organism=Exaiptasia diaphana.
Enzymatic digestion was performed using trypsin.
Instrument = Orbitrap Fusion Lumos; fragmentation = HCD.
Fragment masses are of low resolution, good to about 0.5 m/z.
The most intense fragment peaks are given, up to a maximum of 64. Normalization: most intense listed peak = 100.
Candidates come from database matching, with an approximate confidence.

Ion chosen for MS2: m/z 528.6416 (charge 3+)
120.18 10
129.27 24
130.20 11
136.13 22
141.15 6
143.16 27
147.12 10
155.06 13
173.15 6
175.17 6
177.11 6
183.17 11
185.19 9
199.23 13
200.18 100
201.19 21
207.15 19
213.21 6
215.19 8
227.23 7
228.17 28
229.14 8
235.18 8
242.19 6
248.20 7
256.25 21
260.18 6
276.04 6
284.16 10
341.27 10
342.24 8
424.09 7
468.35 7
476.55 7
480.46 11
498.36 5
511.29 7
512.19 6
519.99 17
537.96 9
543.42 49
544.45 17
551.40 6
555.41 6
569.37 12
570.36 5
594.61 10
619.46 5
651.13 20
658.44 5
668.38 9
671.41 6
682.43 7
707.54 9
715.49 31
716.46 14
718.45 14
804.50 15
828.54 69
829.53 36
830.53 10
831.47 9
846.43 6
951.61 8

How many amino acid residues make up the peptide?
It has 14 residues.

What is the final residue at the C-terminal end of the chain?
Lysine, K.

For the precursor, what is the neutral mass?
In daltons, 1582.903, from (m/z − 1.00728) × 3.

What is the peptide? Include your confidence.
#1 [Carbamidomethyl]-LLILDLKGNSNQAK (strong)

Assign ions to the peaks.
200.18 y2-H2O, 143.16 a1, 256.25 a2, 651.13 y12 2+, 718.45 y7, 480.46 y9 2+, 284.16 b2, 147.12 y1, 594.61 y11 2+, 707.54 y13 2+, 537.96 y10 2+, 846.43 y8